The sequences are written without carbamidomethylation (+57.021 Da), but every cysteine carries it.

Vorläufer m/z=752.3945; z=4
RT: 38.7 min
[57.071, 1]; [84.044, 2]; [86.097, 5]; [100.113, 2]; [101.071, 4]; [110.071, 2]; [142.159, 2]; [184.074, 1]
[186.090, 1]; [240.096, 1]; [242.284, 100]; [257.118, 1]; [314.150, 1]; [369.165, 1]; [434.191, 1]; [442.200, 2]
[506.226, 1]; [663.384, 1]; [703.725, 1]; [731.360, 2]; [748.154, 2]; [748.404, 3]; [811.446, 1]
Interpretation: QQQGQQGQQLQQVISRIYQTATHLPK
Posterior probability: 60%
Observed mass: 3005.549 Da
Explained peaks:
[57.071, 1] <unknown>; [84.044, 2] <immonium Q-NH3>; [86.097, 5] <immonium L/I>; [100.113, 2] <unknown>; [101.071, 4] <a(1)>; [110.071, 2] <immonium H>; [142.159, 2] <unknown>; [184.074, 1] <unknown>
[186.090, 1] <unknown>; [240.096, 1] <b(2)-NH3>; [242.284, 100] <unknown>; [257.118, 1] <unknown>; [314.150, 1] <unknown>; [369.165, 1] <unknown>; [434.191, 1] <unknown>; [442.200, 2] <b(4)>
[506.226, 1] <unknown>; [663.384, 1] <unknown>; [703.725, 1] <unknown>; [731.360, 2] <unknown>; [748.154, 2] <prec-NH3^4>; [748.404, 3] <prec-NH3^4 iso1>; [811.446, 1] <unknown>

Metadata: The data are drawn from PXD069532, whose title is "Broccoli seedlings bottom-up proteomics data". The sample comes from Brassica oleracea var. italica. Sample conditions: material: seedlings. Digested with trypsin. Mass spectrometer: 6550 iFunnel Q-TOF LC/MS. Fragmentation method: HCD.